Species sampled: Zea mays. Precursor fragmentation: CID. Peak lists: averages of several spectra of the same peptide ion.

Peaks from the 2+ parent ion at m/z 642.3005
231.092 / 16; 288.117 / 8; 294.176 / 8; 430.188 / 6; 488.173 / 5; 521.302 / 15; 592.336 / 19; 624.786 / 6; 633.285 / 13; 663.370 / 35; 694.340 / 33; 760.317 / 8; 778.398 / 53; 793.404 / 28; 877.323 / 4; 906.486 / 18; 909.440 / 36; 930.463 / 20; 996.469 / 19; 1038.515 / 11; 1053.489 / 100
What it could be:
* TEGSMDAANLFK | very strong, 99%
Theoretical neutral mass: 1282.5864 Da; Residues whose order the peaks leave open: T1-E2, F11-K12
What each peak is: 231.092 b2, 288.117 b3, 294.176 y2, 488.173 b5-H2O, 521.302 y4, 592.336 y5, 633.285 parent-H2O^2+, 663.370 y6, 778.398 y7, 877.323 b9, 909.440 y8, 996.469 y9, 1053.489 y10